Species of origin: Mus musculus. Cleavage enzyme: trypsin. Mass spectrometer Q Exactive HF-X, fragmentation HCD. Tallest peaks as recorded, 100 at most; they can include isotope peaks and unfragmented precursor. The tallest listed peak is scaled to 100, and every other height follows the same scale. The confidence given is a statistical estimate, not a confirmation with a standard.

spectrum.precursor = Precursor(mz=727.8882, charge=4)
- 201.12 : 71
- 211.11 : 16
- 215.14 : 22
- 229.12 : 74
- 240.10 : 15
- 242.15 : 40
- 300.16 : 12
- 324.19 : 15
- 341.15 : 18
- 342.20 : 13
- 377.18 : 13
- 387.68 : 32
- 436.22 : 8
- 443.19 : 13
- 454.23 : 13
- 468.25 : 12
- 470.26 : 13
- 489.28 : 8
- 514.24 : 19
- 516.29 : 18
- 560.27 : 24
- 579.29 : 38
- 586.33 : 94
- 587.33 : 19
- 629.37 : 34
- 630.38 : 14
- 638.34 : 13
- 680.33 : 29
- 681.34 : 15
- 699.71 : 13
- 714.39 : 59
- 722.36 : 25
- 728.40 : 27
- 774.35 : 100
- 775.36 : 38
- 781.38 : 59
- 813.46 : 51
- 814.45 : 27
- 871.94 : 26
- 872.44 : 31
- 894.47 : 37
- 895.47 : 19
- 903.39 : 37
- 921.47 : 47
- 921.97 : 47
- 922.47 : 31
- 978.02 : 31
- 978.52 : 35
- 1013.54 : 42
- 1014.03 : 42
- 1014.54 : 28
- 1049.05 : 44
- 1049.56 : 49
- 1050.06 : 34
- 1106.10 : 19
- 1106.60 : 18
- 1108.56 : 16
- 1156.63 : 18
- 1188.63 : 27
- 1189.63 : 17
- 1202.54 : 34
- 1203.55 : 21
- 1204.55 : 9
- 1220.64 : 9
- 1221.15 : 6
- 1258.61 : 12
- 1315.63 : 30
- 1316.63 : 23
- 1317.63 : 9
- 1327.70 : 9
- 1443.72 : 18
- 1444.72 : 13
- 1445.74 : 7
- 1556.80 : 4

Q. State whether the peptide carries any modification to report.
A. Nope.

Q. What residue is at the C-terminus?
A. That is arginine (R).

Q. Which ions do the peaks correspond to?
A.
a2: 201.12
b2-H2O: 211.11
TL internal: 215.14
b2: 229.12
IQ internal: 242.15
DAI internal: 300.16
b3-H2O: 324.19
b3: 342.20
y3: 377.18
y6++: 387.68
y7-H2O++: 443.19
b4: 470.26
y4: 514.24
y19+++: 699.71
y12++: 722.36
y6: 774.35
y6 isotope: 775.36
y15++: 871.94
y15++ isotope: 872.44
y7: 903.39
y16++: 921.47
y16++ isotope: 921.97
y16++ 2nd isotope: 922.47
y17++: 978.02
y17++ isotope: 978.52
y18++: 1013.54
y19++: 1049.05
y19++ isotope: 1049.56
y19++ 2nd isotope: 1050.06
y10: 1202.54
y10 isotope: 1203.55
y10 2nd isotope: 1204.55
y11: 1315.63
y11 isotope: 1316.63
y11 2nd isotope: 1317.63
y12: 1443.72
y12 isotope: 1444.72
y12 2nd isotope: 1445.74
y13: 1556.80

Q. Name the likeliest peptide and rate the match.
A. EVIQQTLAAIVDAIKLDAIEPYHSDR
Chance of being right: 0.99

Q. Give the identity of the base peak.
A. Identity of m/z 774.35: y6 - the last 6 residues (PYHSDR), charge 1+.

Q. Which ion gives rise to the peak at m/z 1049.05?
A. The identity of the m/z 1049.05 peak is y19++: the last 19 residues (AAIVDAIKLDAIEPYHSDR), charge 2+.

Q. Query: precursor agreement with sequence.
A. A theoretical m/z of 727.8908 puts the error at -3.6 ppm.